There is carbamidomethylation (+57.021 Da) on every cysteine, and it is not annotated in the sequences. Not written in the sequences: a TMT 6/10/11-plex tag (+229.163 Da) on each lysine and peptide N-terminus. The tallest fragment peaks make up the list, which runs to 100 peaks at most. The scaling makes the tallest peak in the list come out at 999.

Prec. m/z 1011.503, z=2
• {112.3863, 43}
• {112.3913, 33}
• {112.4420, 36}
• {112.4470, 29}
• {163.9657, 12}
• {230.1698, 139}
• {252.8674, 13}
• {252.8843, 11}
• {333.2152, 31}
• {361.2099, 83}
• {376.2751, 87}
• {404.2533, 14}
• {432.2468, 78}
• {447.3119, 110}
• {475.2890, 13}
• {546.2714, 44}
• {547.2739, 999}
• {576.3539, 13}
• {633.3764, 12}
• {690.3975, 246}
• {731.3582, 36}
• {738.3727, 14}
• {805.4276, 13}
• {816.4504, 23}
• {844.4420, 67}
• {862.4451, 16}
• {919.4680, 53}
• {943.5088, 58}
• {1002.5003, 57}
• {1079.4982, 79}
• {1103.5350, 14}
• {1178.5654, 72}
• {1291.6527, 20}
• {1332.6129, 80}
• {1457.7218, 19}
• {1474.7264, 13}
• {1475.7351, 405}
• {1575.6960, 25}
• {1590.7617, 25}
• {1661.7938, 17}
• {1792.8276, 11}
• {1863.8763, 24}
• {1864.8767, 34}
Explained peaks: 230.1698 = tag ion, 333.2152 = a1, 361.2099 = b1, 376.2751 = y1, 404.2533 = a2, 432.2468 = b2, 447.3119 = y2, 547.2739 = b3, 576.3539 = y3, 633.3764 = y4, 690.3975 = y5, 731.3582 = b5, 738.3727 = y13++, 805.4276 = y6, 816.4504 = a6, 844.4420 = b6, 862.4451 = y7, 919.4680 = y8, 943.5088 = b7, 1002.5003 = prec-H2O++, 1079.4982 = y9, 1103.5350 = b8, 1178.5654 = y10, 1291.6527 = y11, 1332.6129 = b11, 1457.7218 = y13-H2O, 1475.7351 = y13, 1575.6960 = b14, 1590.7617 = y14, 1661.7938 = y15
Interpretation: MADPSIVCGGN(+0.98)GGEAK
ID confidence: firm
Competing matches: none close
Share of listed intensity explained: 90%
Backbone bonds with an ion: 14 of 15
Measured neutral mass: 2020.991 Da
Residues the ladder does not order: P4-S5

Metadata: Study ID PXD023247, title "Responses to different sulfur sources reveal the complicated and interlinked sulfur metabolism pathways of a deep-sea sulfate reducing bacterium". The sample material stems from Oceanidesulfovibrio marinus. The sample: run type: fraction series; strain: CS1; material: cells. Digestion protease: trypsin. Instrument: Q Exactive Plus; fragmentation: HCD.